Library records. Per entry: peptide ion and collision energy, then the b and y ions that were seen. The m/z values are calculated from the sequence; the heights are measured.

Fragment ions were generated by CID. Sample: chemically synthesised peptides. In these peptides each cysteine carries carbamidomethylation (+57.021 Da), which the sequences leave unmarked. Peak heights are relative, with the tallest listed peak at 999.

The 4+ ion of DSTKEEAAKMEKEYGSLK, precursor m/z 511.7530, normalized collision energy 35
147.113 1 y1+
202.629 1 y4++
203.066 3 b2+
260.197 4 y2+
275.489 5 y7+++
281.129 1 b5++
284.160 3 y5++
304.114 1 b3+
318.503 1 y8+++
320.826 1 b9+++
345.651 1 b6++
347.229 4 y3+
348.682 2 y6++
362.183 2 y9+++
381.169 1 b7++
404.250 16 y4+
404.881 9 y10+++
407.520 1 b11+++
412.729 6 y7++
428.560 8 y11+++
432.209 2 b4+
450.219 5 b12+++
452.239 29 y12+++
477.251 10 y8++
493.233 31 b13+++
495.254 12 y13+++
538.268 9 y14+++
542.771 19 y9++
546.255 2 b10++
547.587 8 b14+++
561.251 7 b5+
566.594 3 b15+++
567.314 27 y5+
580.966 19 y15+++
595.605 3 b16+++
606.818 14 y10++
610.777 999 b11++
614.649 33 y16+++
633.300 15 b17+++
642.337 10 y11++
643.659 19 y17+++
674.824 29 b12++
677.855 13 y12++
690.294 10 b6+
696.356 10 y6+
739.346 4 b13++
742.377 6 y13++
761.331 4 b7+
806.898 16 y14++
820.877 2 b14++
824.451 2 y7+
832.368 5 b8+
849.388 1 b15++
870.945 1 y15++
892.904 2 b16++
953.494 1 y8+
960.463 1 b9+
1084.534 1 y9+
1091.504 1 b10+
1212.629 1 y10+
1220.546 1 b11+
1348.641 1 b12+

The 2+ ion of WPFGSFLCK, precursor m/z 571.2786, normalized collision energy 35
284.139 126 b2+
284.152 126 y4++
307.143 165 y2+
327.668 1 y5++
420.228 138 y3+
429.713 117 y7++
431.208 146 b3+
478.239 773 y8++
488.229 59 b4+
567.296 13 y4+
575.261 2 b5+
654.328 112 y5+
711.349 999 y6+
722.330 27 b6+
835.414 62 b7+
858.418 818 y7+
955.471 738 y8+
995.444 62 b8+

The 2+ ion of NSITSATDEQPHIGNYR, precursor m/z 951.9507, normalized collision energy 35
315.166 19 b3+
338.182 18 y2+
416.214 14 b4+
452.225 23 y3+
503.246 10 b5+
509.247 381 y4+
557.275 18 y9++
574.283 21 b6+
614.789 12 y10++
622.331 168 y5+
641.289 7 b12++
675.331 21 b7+
700.831 20 y12++
726.342 1 b14++
744.347 71 y13++
759.390 84 y6+
783.363 1 b15++
790.358 75 b8+
794.871 172 y14++
856.442 999 y7+
894.929 15 y16++
919.400 46 b9+
984.501 155 y8+
1047.459 113 b10+
1113.544 350 y9+
1144.512 12 b11+
1228.571 124 y10+
1281.571 125 b12+
1329.618 215 y11+
1394.655 289 b13+
1400.655 87 y12+
1451.676 22 b14+
1487.687 94 y13+
1565.719 23 b15+
1588.735 91 y14+
1701.819 4 y15+
1728.782 28 b16+

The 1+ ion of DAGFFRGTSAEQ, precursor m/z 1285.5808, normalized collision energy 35
391.161 2 b4+
434.188 3 y4+
535.236 1 y5+
538.230 6 b5+
592.257 5 y6+
694.331 51 b6+
748.358 11 y7+
751.352 6 b7+
852.400 9 b8+
895.427 27 y8+
939.432 11 b9+
1010.469 31 b10+
1042.495 72 y9+
1099.517 54 y10+
1139.512 321 b11+
1170.554 999 y11+

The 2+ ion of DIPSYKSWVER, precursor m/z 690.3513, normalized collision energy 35
229.118 4 b2+
304.162 3 y2+
326.171 1 b3+
396.200 1 b7++
403.230 7 y3+
413.203 1 b4+
484.253 9 y7++
489.240 1 b8++
527.769 13 y8++
538.774 1 b9++
576.266 999 b5+
576.296 999 y9++
589.309 14 y4+
603.295 1 b10++
632.838 271 y10++
676.341 65 y5+
704.361 1 b6+
791.393 4 b7+
804.436 40 y6+
967.500 25 y7+
977.473 11 b8+
1054.532 25 y8+
1076.541 1 b9+
1151.584 65 y9+
1205.584 4 b10+
1264.668 1 y10+

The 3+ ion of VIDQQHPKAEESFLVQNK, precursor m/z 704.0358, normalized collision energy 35
213.160 13 b2+
261.156 26 y2+
301.187 2 y5++
328.187 16 b3+
361.185 10 b6++
374.721 9 y6++
389.214 23 y3+
418.237 11 y7++
456.245 24 b4+
482.759 11 y8++
488.283 59 y4+
509.277 30 b9++
547.280 29 y9++
573.799 42 b10++
584.304 42 b5+
601.367 76 y5+
638.320 75 b11++
646.846 118 y11++
681.836 145 b12++
695.372 402 y12++
721.363 90 b6+
748.435 64 y6+
755.370 78 b13++
763.902 114 y13++
811.912 92 b14++
818.416 51 b7+
827.931 51 y14++
835.467 85 y7+
861.446 84 b15++
891.960 88 y15++
925.476 58 b16++
946.510 21 b8+
949.474 999 y16++
964.510 52 y8+
982.497 51 b17++
1006.016 79 y17++
1017.548 9 b9+
1093.552 16 y9+
1146.590 9 b10+
1164.589 31 y10+
1275.633 7 b11+
1292.684 6 y11+
1362.665 5 b12+
1389.737 16 y12+
1509.733 6 b13+
1526.796 1 y13+
1622.817 1 b14+
1654.855 2 y14+
1721.886 1 b15+

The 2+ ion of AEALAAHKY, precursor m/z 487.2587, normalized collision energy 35
259.640 1 y4++
272.124 647 b3+
295.158 38 y5++
310.176 339 y2+
332.674 1 b7++
385.208 150 b4+
396.722 126 b8++
447.235 287 y3+
451.740 116 y8++
456.245 117 b5+
518.272 452 y4+
527.282 65 b6+
589.309 999 y5+
664.341 276 b7+
702.393 437 y6+
773.430 789 y7+
792.436 202 b8+
902.473 12 y8+

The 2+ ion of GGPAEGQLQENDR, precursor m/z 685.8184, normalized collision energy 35
212.103 22 b3+
283.140 61 b4+
290.146 34 y2+
404.189 132 y3+
412.183 197 b5+
469.204 50 b6+
480.231 4 y8++
533.231 412 y4+
544.752 10 y9++
580.271 69 y10++
597.263 99 b7+
628.797 777 y11++
657.308 32 y12++
661.290 480 y5+
710.347 178 b8+
774.374 396 y6+
838.405 166 b9+
902.433 172 y7+
959.454 999 y8+
967.448 96 b10+
1081.491 35 b11+
1088.497 296 y9+
1159.534 41 y10+
1196.518 64 b12+
1256.587 3 y11+

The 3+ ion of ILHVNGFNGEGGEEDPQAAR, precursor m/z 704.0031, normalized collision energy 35
223.130 5 y4++
227.175 25 b2+
232.155 2 b4++
246.156 72 y2+
271.656 98 y5++
289.176 9 b5++
317.193 151 y3+
329.169 47 y6++
364.234 31 b3+
391.221 15 b7++
393.691 41 y7++
445.252 84 y4+
448.243 21 b8++
458.212 71 y8++
463.303 63 b4+
476.754 21 b9++
486.723 63 y9++
515.233 289 y10++
541.275 198 b10++
542.305 940 y5+
569.786 139 b11++
577.346 53 b5+
579.755 53 y11++
598.296 167 b12++
608.265 140 y12++
634.367 60 b6+
657.331 738 y6+
662.818 674 b13++
665.287 137 y13++
727.339 329 b14++
738.821 16 y14++
767.332 106 y15++
781.436 97 b7+
784.852 831 b15++
786.374 999 y7+
824.353 77 y16++
833.379 30 b16++
873.888 48 y17++
895.478 152 b8+
897.408 181 b17++
915.417 197 y8+
932.927 188 b18++
942.417 66 y18++
952.500 91 b9+
968.445 216 b19++
972.438 177 y9+
998.959 16 y19++
1029.460 333 y10+
1081.542 283 b10+
1138.564 94 b11+
1158.502 23 y11+
1195.585 32 b12+
1215.524 15 y12+
1324.628 31 b13+
1329.567 2 y13+
1453.671 9 b14+
1533.656 5 y15+
1568.698 53 b15+

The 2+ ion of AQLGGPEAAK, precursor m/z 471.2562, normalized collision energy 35
147.113 22 y1+
200.103 452 b2+
218.150 18 y2+
258.145 3 y5++
289.187 21 y3+
313.187 233 b3+
315.166 5 y7++
370.208 80 b4+
371.708 24 y8++
418.230 5 y4+
427.230 53 b5+
435.738 38 y9++
515.282 29 y5+
524.283 2 b6+
572.304 111 y6+
629.325 683 y7+
653.325 18 b7+
724.362 17 b8+
742.409 999 y8+
795.400 49 b9+

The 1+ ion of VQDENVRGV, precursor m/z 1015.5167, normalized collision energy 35
331.209 15 y3+
343.161 17 b3+
430.277 50 y4+
472.204 7 b4+
544.320 242 y5+
586.247 21 b5+
673.363 999 y6+
685.315 60 b6+
788.390 108 y7+
841.416 355 b7+
898.438 42 b8+
916.448 457 y8+

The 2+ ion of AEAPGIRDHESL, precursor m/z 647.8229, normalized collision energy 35
201.087 34 b2+
219.134 32 y2+
272.124 52 b3+
348.177 14 y3+
348.195 14 b7++
369.177 21 b4+
405.709 11 b8++
426.198 19 b5+
435.227 12 y7++
463.738 37 y8++
474.238 130 b9++
485.235 72 y4+
512.265 999 y9++
538.760 518 b10++
539.282 210 b6+
547.783 811 y10++
582.276 510 b11++
600.262 24 y5+
612.304 148 y11++
695.383 19 b7+
756.363 67 y6+
810.410 75 b8+
869.448 21 y7+
926.469 68 y8+
947.469 97 b9+
1023.522 177 y9+
1076.512 13 b10+
1094.559 29 y10+

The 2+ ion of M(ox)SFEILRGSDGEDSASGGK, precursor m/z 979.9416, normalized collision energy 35
348.188 112 y4+
382.143 24 b3+
404.178 10 y9++
419.225 45 y5+
505.207 6 y11++
506.257 446 y6+
511.186 27 b4+
519.258 5 b9++
533.718 16 y12++
576.771 16 b10++
605.282 13 b11++
611.768 14 y13++
621.284 126 y7+
624.270 22 b5+
668.310 21 y14++
669.803 22 b12++
724.852 103 y15++
727.317 13 b13++
737.354 20 b6+
750.326 18 y8+
770.833 20 b14++
789.374 88 y16++
806.351 17 b15++
807.348 999 y9+
862.908 50 y17++
878.378 16 b17++
893.455 95 b7+
906.424 62 y18++
906.889 62 b18++
922.375 86 y10+
1009.407 38 y11+
1037.508 35 b9+
1066.428 144 y12+
1152.535 646 b10+
1209.557 27 b11+
1222.529 86 y13+
1335.614 86 y14+
1338.599 85 b12+
1448.698 47 y15+
1453.626 269 b13+
1540.658 15 b14+
1577.740 17 y16+
1611.696 63 b15+
1698.728 30 b16+
1724.809 4 y17+
1755.749 23 b17+
1811.841 2 y18+
1812.771 21 b18+